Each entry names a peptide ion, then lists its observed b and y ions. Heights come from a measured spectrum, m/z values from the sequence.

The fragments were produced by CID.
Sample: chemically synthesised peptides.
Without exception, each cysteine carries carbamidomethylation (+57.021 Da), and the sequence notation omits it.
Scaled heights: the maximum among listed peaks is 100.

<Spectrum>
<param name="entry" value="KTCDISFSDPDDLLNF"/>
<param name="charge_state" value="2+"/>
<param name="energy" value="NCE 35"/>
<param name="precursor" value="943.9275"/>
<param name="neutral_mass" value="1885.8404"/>
<mzs>280.129 390.181 393.213 470.216 505.208 506.297 576.255 618.292 621.324 691.282 705.324 736.351 747.824 804.367 833.404 852.392 861.388 948.431 1035.463 1054.451 1151.504 1182.531 1266.531 1269.563 1381.558 1382.647 1494.642 1497.674 1607.726 1657.705 1721.769 1758.753</mzs>
<intensities>7 3 9 1 5 4 1 41 3 5 23 1 23 41 72 86 85 1 28 100 3 19 7 43 12 10 28 2 49 1 1 1</intensities>
<label>"y2" "b3" "y3" "b8^2+" "b4" "y4" "b10^2+" "b5" "y5" "b12^2+" "b6" "y6" "b13^2+" "b14^2+" "y7" "b7" "b15^2+" "y8" "y9" "b9" "b10" "y10" "b11" "y11" "b12" "y12" "b13" "y13" "b14" "y14" "b15" "y15"</label>
</Spectrum>

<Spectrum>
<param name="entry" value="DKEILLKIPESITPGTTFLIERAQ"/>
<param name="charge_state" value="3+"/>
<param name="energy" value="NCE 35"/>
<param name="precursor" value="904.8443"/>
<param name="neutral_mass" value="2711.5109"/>
<mzs>252.132 300.174 365.216 373.172 374.215 420.763 477.305 486.256 489.274 503.257 525.832 568.309 590.353 599.340 616.341 616.835 633.869 667.359 690.411 712.424 723.901 729.425 740.935 767.417 789.461 817.972 831.938 840.519 868.496 876.494 880.465 919.019 937.007 953.603 977.541 992.554 1001.054 1049.096 1050.656 1057.596 1078.589 1105.638 1114.138 1135.611 1170.159 1170.681 1179.698 1232.663 1248.210 1266.730 1283.728 1333.711 1379.814 1446.795 1480.862 1533.827 1577.915 1634.936 1662.870 1735.984 1759.922 1837.032</mzs>
<intensities>1 1 1 3 5 1 1 8 1 12 1 1 3 18 50 50 5 26 22 31 4 21 97 5 7 7 15 13 15 33 37 5 11 28 15 21 18 32 12 19 8 22 11 11 15 15 4 100 4 4 20 18 13 1 28 1 1 1 2 1 1 1</intensities>
<label>"y4^2+" "b5^2+" "y6^2+" "b3" "y3" "b7^2+" "b8^2+" "b4" "y8^2+" "y4" "b9^2+" "y10^2+" "b10^2+" "b5" "y5" "y11^2+" "b11^2+" "y12^2+" "b12^2+" "b6" "y13^2+" "y6" "b13^2+" "y14^2+" "b14^2+" "b15^2+" "y15^2+" "b7" "b16^2+" "y7" "y16^2+" "b17^2+" "y17^2+" "b8" "y8" "b18^2+" "y18^2+" "b19^2+" "b9" "y19^2+" "y9" "b20^2+" "y20^2+" "y10" "b21^2+" "y21^2+" "b10" "y11" "b22^2+" "b11" "b23^2+" "y12" "b12" "y13" "b13" "y14" "b14" "b15" "y15" "b16" "y16" "b17"</label>
</Spectrum>

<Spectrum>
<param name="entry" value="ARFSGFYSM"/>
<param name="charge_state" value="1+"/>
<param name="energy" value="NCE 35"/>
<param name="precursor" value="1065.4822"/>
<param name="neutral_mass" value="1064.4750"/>
<mzs>375.214 400.154 462.246 519.267 547.222 604.244 666.336 691.276 829.399 838.344 916.431 994.445</mzs>
<intensities>7 6 10 15 11 17 29 12 50 13 100 12</intensities>
<label>"b3" "y3" "b4" "b5" "y4" "y5" "b6" "y6" "b7" "y7" "b8" "y8"</label>
</Spectrum>

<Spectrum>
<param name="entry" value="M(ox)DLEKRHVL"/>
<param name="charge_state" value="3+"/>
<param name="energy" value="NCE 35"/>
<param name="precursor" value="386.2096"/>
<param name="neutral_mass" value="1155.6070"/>
<mzs>132.102 231.170 263.070 317.149 326.716 376.154 391.238 395.200 447.780 463.729 505.196 505.293 513.263 524.330 633.291 652.425 781.468 789.392 894.552 926.451</mzs>
<intensities>8 7 12 3 100 6 6 2 49 21 78 78 31 55 1 1 1 1 1 1</intensities>
<label>"y1" "y2" "b2" "b5^2+" "y5^2+" "b3" "y6^2+" "b6^2+" "y7^2+" "b7^2+" "b4" "y8^2+" "b8^2+" "y4" "b5" "y5" "y6" "b6" "y7" "b7"</label>
</Spectrum>